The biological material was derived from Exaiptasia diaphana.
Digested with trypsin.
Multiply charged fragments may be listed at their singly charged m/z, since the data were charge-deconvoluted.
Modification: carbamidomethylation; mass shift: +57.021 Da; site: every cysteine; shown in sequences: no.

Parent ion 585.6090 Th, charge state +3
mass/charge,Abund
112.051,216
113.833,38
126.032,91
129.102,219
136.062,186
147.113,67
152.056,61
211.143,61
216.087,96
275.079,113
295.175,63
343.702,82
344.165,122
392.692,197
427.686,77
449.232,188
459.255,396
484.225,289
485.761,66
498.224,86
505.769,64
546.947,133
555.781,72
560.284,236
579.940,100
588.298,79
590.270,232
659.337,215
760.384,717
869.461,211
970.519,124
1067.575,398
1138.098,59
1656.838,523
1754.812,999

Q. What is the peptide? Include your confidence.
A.
1. KKS(+79.97)PS(+79.97)PPLTAEPSQK - very strong, 99%

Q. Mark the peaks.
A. 129.102 b2 2+ | 147.113 y1 | 211.143 internal PL | 344.165 b6-H3PO4 2+ | 392.692 b7-H3PO4 2+ | 449.232 b8-H3PO4 2+ | 459.255 y4 | 485.761 y9 2+ | 498.224 b8 2+ | 579.940 precursor-NH3 3+ | 588.298 y5 | 590.270 b5-H3PO4 | 659.337 y6 | 760.384 y7 | 970.519 y9 | 1067.575 y10 | 1754.812 precursor